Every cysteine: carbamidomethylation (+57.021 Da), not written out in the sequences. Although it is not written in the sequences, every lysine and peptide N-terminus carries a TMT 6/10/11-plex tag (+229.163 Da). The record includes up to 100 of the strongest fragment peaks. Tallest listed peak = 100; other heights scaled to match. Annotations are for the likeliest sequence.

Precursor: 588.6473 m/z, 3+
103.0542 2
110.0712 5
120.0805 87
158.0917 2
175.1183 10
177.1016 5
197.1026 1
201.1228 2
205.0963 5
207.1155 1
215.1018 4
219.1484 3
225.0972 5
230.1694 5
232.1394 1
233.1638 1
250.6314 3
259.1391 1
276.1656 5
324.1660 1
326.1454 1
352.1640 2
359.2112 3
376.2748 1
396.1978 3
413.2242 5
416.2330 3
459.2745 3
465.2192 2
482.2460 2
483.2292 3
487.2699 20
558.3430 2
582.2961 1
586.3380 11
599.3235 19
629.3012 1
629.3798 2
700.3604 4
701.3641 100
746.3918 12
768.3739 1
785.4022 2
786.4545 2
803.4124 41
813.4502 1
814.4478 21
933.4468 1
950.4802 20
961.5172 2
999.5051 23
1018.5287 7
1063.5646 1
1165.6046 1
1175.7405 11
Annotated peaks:
  110.07 immonium H
  120.08 immonium F
  158.09 y1-NH3
  175.12 y1
  177.10 int. FG-CO
  197.10 int. SH-CO
  205.10 int. FG
  207.12 y3++
  215.10 int. VD
  225.10 int. SH
  230.17 cleaved tag
  250.63 y4++
  259.14 y2-NH3
  276.17 y2
  324.17 int. VSH
  326.15 int. SHT
  352.16 int. FGF
  359.21 b1
  396.20 y3-NH3
  413.22 y3
  416.23 b2
  459.27 a3
  482.25 y4-H2O
  483.23 y4-NH3
  487.27 b3
  558.34 a4
  582.30 y5-NH3
  586.34 b4
  599.32 y5
  701.36 b5
  746.39 y6
  785.40 y7-H2O
  786.45 a6
  803.41 y7
  814.45 b6
  933.45 y8-NH3
  950.48 y8
  961.52 b7
  1018.53 b8
  1063.56 y9
  1165.60 b9
Assignment: EGAVDIFGFVSHTR
Conf.: 0.99
Chemical formula: C77[13C]4H123N20[15N]O23 | Monoisotopic mass: 1762.9205 Da | Source protein: Protein-tyrosine-phosphatase (NEMVEDRAFT_v1g93134, A7RTS6) | Protein positions: 258-271 | Species: Nematostella vectensis | Order not fixed by the main ion series: none

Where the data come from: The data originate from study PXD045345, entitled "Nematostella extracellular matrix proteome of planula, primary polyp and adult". Origin (species): Nematostella vectensis. Sample conditions: material: decellularized mesoglea (extracellular matrix). Protease used: trypsin. The data come from Q Exactive.